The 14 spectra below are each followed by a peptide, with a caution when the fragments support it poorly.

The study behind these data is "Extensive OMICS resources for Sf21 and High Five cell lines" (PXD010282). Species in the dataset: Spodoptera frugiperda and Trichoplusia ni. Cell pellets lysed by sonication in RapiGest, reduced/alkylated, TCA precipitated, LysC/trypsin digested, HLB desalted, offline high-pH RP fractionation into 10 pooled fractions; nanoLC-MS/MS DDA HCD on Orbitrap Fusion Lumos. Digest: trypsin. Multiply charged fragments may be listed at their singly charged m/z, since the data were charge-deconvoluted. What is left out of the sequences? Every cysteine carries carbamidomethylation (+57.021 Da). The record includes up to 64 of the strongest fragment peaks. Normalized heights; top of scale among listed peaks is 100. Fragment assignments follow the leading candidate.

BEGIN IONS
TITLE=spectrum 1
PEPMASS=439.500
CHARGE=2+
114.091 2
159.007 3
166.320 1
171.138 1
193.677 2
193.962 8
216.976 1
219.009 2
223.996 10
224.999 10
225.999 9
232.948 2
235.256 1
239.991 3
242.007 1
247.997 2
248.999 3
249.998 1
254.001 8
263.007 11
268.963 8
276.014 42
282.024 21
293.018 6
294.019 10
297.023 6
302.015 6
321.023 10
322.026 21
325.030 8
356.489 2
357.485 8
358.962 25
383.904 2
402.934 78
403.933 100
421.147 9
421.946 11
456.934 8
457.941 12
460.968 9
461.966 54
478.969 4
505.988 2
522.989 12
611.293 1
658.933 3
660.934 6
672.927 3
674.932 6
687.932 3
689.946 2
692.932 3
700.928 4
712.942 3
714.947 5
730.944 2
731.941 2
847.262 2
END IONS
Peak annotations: none
Leading candidate: none found

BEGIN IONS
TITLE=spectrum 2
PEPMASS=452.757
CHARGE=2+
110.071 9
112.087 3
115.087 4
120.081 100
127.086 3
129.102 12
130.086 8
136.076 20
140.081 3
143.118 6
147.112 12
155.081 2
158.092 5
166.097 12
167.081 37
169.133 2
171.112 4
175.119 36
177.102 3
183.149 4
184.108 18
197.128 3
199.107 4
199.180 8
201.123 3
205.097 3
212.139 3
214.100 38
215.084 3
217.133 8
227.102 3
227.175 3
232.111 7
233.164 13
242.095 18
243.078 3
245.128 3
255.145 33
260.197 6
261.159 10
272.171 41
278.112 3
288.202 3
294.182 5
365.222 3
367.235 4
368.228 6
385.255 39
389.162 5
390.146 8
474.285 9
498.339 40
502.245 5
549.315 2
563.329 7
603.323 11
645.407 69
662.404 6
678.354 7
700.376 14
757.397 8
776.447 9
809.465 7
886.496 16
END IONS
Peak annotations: 175.119 = y(1) +R; 272.171 = y(2) +P; 385.255 = y(3) +L; 498.339 = y(4) +L; 645.407 = y(5) +F; 776.447 = y(6) +M; 158.092 = y(1)-NH3; 255.145 = y(2)-NH3; 368.228 = y(3)-NH3; 242.095 = b(2)-H2O; 243.078 = b(2)-NH3; 389.162 = b(3)-H2O; 390.146 = b(3)-NH3; 502.245 = b(4)-H2O; 232.111 = a(2); 199.180 = internal LL-CO; 227.175 = internal LL; 233.164 = internal FL-CO; 261.159 = internal FL; 112.087 = imm R-NH3; 120.081 = imm F
Leading candidate: QMFLLPR
Est. probability: 0.99
Lower-ranked matches: none in contention
Molecular formula: C42H69N11O9S
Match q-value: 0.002
Residues whose order the peaks leave open: none

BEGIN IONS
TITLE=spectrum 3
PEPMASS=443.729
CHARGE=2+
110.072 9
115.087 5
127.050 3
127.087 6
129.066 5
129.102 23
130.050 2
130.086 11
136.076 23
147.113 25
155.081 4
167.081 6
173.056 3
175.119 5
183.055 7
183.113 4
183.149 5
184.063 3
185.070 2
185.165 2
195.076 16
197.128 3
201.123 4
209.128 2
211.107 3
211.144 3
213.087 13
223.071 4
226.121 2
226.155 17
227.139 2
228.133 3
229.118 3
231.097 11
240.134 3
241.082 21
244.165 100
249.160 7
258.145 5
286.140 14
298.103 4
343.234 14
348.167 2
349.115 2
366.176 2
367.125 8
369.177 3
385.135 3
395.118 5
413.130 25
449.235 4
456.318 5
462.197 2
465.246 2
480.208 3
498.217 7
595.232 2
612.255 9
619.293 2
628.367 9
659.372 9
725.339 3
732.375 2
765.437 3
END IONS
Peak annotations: 147.113 = y(1) +K; 244.165 = y(2) +P; 343.234 = y(3) +V; 456.318 = y(4) +I; 628.367 = y(6) +GD; 129.102 = y(1)-H2O; 130.086 = y(1)-NH3; 226.155 = y(2)-H2O; 227.139 = y(2)-NH3; 241.082 = b(2)-H2O; 298.103 = b(3)-H2O; 413.130 = b(4)-H2O; 231.097 = a(2); 173.056 = internal GD; 197.128 = internal VP; 201.123 = internal DI-CO; 229.118 = internal DI; 286.140 = internal GDI
Leading candidate: EEGDIVPK
Est. probability: 0.95
Lower-ranked matches: none in contention
Molecular formula: C38H63N9O15
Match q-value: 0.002
Residues whose order the peaks leave open: G3-D4

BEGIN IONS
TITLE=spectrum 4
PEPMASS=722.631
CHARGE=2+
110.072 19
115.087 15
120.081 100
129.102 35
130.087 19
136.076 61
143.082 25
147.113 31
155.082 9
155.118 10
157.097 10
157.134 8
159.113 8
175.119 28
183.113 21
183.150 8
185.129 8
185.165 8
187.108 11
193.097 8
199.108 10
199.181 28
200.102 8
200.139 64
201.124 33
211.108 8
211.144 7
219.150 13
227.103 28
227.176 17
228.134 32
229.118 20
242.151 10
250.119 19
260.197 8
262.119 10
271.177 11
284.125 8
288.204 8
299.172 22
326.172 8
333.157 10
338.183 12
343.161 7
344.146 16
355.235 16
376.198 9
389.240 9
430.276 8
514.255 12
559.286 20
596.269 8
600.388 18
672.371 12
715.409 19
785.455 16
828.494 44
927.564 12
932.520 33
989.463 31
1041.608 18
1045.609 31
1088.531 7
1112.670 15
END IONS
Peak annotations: none
Leading candidate: unidentified

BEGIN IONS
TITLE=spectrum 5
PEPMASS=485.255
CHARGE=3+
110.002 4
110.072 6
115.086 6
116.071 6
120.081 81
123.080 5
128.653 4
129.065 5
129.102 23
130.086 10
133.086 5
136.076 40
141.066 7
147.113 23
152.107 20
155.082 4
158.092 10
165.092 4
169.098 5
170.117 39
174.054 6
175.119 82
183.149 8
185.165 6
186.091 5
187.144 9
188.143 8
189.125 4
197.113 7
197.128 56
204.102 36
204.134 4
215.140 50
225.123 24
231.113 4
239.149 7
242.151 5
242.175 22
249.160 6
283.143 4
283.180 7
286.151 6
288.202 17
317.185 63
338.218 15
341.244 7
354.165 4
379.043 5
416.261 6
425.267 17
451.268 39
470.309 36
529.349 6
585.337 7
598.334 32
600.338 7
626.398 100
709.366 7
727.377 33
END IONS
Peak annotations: none
Leading candidate: unknown

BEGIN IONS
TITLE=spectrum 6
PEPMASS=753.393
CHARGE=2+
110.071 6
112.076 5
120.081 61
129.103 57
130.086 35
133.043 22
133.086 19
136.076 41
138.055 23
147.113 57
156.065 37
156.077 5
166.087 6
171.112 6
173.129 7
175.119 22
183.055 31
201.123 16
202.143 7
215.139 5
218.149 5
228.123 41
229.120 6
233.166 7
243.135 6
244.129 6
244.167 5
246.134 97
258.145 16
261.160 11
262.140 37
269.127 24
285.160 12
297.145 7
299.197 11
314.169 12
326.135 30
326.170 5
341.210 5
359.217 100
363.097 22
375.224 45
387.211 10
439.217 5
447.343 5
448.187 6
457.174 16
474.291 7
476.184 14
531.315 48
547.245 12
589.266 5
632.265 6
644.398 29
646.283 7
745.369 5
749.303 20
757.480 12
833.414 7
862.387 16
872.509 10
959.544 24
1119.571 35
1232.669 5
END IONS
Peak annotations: none
Leading candidate: unassigned

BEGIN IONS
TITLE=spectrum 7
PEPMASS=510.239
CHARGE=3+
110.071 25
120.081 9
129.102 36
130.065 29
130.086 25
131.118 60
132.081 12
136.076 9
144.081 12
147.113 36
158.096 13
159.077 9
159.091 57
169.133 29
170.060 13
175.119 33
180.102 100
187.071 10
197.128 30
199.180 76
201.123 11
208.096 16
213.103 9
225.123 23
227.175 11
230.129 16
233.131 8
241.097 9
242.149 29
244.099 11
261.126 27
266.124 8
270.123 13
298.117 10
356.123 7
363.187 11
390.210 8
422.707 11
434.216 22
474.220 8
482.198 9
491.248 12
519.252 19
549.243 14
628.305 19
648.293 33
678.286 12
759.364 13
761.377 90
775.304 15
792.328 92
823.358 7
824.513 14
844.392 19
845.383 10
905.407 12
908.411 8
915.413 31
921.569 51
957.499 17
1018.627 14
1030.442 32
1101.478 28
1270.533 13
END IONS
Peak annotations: 147.113 = y(1) +K; 363.187 = y(3) +SE; 491.248 = y(4) +Q; 628.305 = y(5) +H; 915.413 = y(8) +ASE; 1030.442 = y(9) +D; 1101.478 = y(10) +A; 242.149 = b(2) +LQ; 129.102 = y(1)-H2O; 130.086 = y(1)-NH3; 474.220 = y(4)-NH3; 1270.533 = y(11)-NH3; 225.123 = b(2)-NH3; 482.198 = internal SEHQ; 110.071 = imm H; 159.091 = imm W
Leading candidate: LQWADASEHQSEK
Est. probability: 0.99
Lower-ranked matches: none in contention
Molecular formula: C65H97N19O24
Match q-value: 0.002
Residues whose order the peaks leave open: L1-Q2, A6-E8, S11-E12

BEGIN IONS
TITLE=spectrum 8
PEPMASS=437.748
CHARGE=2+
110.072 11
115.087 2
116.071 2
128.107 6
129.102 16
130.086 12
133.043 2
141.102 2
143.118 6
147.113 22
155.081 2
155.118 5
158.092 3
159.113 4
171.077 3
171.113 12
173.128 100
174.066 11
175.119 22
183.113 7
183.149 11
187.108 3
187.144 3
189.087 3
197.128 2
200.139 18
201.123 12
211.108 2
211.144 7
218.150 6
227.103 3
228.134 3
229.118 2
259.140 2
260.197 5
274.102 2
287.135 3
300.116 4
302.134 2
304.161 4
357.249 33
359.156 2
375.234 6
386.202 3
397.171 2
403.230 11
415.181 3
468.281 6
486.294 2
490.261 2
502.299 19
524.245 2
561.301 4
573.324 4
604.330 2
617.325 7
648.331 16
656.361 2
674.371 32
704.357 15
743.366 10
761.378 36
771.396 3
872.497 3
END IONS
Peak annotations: 147.113 = y(1) +K; 260.197 = y(2) +I; 357.249 = y(3) +P; 486.294 = y(4) +E; 573.324 = y(5) +S; 674.371 = y(6) +T; 201.123 = b(2) +SI; 129.102 = y(1)-H2O; 130.086 = y(1)-NH3; 468.281 = y(4)-H2O; 656.361 = y(6)-H2O; 183.113 = b(2)-H2O; 173.128 = a(2); 171.077 = internal TS-H2O; 183.149 = internal PI-CO; 189.087 = internal TS; 211.144 = internal PI; 227.103 = internal EP; 415.181 = internal TSEP
Leading candidate: SITSEPIK
Est. probability: 0.98
Lower-ranked matches: none in contention
Molecular formula: C38H67N9O14
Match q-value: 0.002
Residues whose order the peaks leave open: S1-I2

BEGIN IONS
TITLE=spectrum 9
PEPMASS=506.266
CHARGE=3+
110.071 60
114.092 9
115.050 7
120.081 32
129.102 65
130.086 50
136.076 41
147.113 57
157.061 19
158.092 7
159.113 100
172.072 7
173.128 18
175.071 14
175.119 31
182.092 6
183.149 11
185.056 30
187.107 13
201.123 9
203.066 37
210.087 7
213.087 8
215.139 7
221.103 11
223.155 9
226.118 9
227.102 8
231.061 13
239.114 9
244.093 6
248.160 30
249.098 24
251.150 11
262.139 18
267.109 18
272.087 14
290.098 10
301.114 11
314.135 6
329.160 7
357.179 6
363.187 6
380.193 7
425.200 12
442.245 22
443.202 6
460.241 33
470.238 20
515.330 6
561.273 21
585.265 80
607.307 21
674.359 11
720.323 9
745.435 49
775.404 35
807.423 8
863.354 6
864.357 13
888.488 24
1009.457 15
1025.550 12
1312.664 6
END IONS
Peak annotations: 175.119 = y(1) +R; 561.273 = y(5); 674.359 = y(6) +L; 775.404 = y(7) +T; 888.488 = y(8) +L; 1025.550 = y(9) +H; 187.107 = b(2) +SV; 158.092 = y(1)-NH3; 1312.664 = y(12)-H2O; 226.118 = b(3)-H2O; 159.113 = a(2); 443.202 = internal GFTH; 110.071 = imm H; 120.081 = imm F
Leading candidate: SVGFTHLTLGSNQR
Est. probability: 0.95
Lower-ranked matches: none in contention
Molecular formula: C65H105N21O21
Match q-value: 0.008
Residues whose order the peaks leave open: S1-V2, G3-T5, G10-Q13

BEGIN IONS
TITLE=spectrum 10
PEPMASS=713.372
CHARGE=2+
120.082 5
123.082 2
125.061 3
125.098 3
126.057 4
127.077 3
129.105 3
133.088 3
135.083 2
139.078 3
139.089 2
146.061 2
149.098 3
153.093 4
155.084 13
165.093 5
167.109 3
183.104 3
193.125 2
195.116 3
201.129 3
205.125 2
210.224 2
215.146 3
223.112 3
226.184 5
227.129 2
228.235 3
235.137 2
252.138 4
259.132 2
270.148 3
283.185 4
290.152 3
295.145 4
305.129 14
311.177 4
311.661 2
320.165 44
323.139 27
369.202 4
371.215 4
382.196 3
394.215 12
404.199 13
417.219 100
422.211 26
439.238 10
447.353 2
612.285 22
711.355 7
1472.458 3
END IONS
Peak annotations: none
Leading candidate: no confident match

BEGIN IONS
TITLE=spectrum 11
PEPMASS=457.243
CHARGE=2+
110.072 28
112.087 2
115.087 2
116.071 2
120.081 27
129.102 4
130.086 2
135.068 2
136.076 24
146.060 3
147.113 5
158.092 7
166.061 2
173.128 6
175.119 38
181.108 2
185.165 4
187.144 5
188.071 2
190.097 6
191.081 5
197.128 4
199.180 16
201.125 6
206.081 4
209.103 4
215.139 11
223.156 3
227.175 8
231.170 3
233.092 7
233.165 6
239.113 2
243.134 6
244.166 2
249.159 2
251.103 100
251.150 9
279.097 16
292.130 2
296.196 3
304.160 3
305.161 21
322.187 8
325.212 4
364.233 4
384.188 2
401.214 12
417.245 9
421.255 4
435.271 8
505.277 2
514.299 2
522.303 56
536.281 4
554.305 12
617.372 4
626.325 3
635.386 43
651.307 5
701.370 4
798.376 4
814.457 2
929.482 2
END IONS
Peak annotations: none
Leading candidate: unidentified

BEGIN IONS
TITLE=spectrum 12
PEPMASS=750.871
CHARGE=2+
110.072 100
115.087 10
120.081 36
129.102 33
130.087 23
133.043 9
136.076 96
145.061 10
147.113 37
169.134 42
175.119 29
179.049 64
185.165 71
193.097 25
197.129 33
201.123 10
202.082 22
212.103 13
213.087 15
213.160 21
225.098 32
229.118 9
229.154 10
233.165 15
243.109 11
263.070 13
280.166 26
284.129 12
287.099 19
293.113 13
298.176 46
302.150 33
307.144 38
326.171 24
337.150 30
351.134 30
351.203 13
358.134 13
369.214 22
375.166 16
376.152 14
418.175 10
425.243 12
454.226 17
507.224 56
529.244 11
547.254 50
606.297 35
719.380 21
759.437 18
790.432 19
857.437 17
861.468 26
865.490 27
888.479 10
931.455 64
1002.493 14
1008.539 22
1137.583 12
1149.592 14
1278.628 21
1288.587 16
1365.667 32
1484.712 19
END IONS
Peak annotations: none
Leading candidate: unidentified

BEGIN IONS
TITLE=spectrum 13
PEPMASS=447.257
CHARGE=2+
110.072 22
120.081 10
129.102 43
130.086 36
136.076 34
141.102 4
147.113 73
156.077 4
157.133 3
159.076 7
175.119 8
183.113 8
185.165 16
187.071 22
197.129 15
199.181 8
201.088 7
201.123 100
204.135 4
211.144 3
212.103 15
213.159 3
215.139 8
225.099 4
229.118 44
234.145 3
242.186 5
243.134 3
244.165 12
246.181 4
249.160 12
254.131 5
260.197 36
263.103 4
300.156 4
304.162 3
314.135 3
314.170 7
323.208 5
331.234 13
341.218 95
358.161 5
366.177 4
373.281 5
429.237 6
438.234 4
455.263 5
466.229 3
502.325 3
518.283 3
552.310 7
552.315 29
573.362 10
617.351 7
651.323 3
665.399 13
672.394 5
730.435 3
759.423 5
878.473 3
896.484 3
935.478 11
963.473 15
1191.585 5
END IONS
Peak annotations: 147.113 = y(1) +K; 244.165 = y(2) +P; 341.218 = y(3) +P; 455.263 = y(4) +N; 552.315 = y(5) +P; 665.399 = y(6) +L; 229.118 = b(2) +DL; 129.102 = y(1)-H2O; 130.086 = y(1)-NH3; 323.208 = y(3)-H2O; 438.234 = y(4)-NH3; 201.123 = a(2); 211.144 = internal LP; 212.103 = internal PN
Leading candidate: DLLPNPPK
Est. probability: 0.95
Lower-ranked matches: none in contention
Molecular formula: C41H68N10O12
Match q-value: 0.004
From protein: Maltose/maltodextrin-binding periplasmic protein (malE, P0AEX9)
Residues whose order the peaks leave open: D1-L2

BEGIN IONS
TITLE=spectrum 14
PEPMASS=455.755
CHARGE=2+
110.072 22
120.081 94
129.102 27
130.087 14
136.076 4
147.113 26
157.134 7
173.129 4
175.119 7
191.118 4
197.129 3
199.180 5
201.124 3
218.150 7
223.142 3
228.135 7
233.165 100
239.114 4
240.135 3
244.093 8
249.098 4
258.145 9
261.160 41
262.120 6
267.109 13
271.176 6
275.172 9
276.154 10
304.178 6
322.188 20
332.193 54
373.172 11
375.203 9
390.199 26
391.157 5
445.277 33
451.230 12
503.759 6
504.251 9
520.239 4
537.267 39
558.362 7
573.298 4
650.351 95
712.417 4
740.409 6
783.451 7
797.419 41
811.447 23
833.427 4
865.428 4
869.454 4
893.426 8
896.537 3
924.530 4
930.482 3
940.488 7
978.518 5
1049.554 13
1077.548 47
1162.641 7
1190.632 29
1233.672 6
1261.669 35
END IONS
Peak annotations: 147.113 = y(1) +K; 276.154 = y(2) +E; 390.199 = y(3) +N; 537.267 = y(4) +F; 650.351 = y(5) +L; 797.419 = y(6) +F; 261.160 = b(2) +LF; 129.102 = y(1)-H2O; 130.087 = y(1)-NH3; 258.145 = y(2)-H2O; 373.172 = y(3)-NH3; 520.239 = y(4)-NH3; 233.165 = a(2); 244.093 = internal NE; 262.120 = internal FN; 375.203 = internal LFN; 120.081 = imm F
Leading candidate: LFLFNEK
Est. probability: 0.98
Lower-ranked matches: none in contention
Molecular formula: C45H67N9O11
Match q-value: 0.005
Residues whose order the peaks leave open: none